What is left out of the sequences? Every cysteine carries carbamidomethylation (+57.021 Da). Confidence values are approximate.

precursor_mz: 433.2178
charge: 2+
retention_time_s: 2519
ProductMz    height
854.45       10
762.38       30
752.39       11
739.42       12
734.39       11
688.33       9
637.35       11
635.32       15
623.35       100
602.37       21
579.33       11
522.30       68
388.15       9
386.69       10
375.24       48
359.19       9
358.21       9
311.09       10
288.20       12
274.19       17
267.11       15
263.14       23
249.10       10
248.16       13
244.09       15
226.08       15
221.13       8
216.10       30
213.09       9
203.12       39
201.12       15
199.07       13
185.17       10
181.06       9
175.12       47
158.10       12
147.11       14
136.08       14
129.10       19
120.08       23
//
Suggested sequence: MVTDLMR
Estimated probability: 60%
Matched peaks:
175.12: y1
203.12: a2
635.32: y5
734.39: y6

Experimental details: The origin of the sample is Moorella thermoacetica ATCC 39073. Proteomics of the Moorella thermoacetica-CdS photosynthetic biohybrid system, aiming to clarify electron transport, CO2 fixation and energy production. Experimental condition: strain: ATCC 39073. The peptides result from digestion with trypsin. These are HCD spectra acquired on Orbitrap Fusion Lumos.